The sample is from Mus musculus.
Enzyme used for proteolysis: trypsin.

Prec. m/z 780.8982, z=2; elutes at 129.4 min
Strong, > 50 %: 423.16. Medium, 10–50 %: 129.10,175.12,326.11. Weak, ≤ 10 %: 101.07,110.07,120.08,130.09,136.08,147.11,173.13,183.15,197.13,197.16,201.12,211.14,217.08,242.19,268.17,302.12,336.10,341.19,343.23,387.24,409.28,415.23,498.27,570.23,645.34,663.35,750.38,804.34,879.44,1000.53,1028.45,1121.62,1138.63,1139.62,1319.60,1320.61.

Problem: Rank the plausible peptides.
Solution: KLPLGFTFSFPC[Trioxidation]R
Posterior probability: 90%
Alternative assignments: none close

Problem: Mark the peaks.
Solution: immonium F (120.08), y1 (175.12), LP-CO internal (183.15), LP internal (211.14), b2 (242.19), PLG internal (268.17), y2 (326.11), PLGF internal (415.23), y3 (423.16), y4 (570.23), PLGFTF internal (663.35), y6 (804.34), b10 (1138.63), y11 (1319.60)